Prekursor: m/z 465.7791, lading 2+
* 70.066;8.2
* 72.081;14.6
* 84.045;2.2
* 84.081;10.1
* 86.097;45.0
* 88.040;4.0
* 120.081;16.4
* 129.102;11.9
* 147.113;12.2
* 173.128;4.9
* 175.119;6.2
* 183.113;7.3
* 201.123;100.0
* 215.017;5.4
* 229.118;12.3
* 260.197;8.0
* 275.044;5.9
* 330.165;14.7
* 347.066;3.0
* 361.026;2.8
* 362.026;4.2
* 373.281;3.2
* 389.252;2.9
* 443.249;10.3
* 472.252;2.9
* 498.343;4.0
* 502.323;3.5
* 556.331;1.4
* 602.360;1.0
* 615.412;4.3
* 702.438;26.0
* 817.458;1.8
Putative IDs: {"DLSLELIK": "99%"}
Precursor mass error: +0.3 ppm; Matched intensity: 74%; Cleavages seen: 6 of 7; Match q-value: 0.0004; From protein: AT-rich interactive domain-containing protein 4A (Arid4a, F8VPQ2); Protein's organism: Mus musculus; Order not shown by the fragments: D1-L2
Peak annotations:
| m/z | ion |
|---|---|
| 84.045 | immonium E-H2O |
| 84.081 | immonium K-NH3 |
| 86.097 | immonium L/I |
| 88.040 | a1 |
| 129.102 | y1-H2O |
| 147.113 | y1 |
| 201.123 | a2 |
| 229.118 | b2 |
| 260.197 | y2 |
| 330.165 | SLE internal |
| 373.281 | y3 |
| 443.249 | LSLE internal |
| 502.323 | y4 |
| 615.412 | y5 |
| 702.438 | y6 |

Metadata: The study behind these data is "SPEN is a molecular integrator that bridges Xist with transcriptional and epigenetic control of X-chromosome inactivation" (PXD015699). Material from Mus musculus was analysed. The sample: material: nuclear extract; extract: GFP-trap immunoprecipitate. Enzyme used for proteolysis: trypsin. The mass spectrometer used was Q Exactive HF-X, with HCD as the fragmentation method.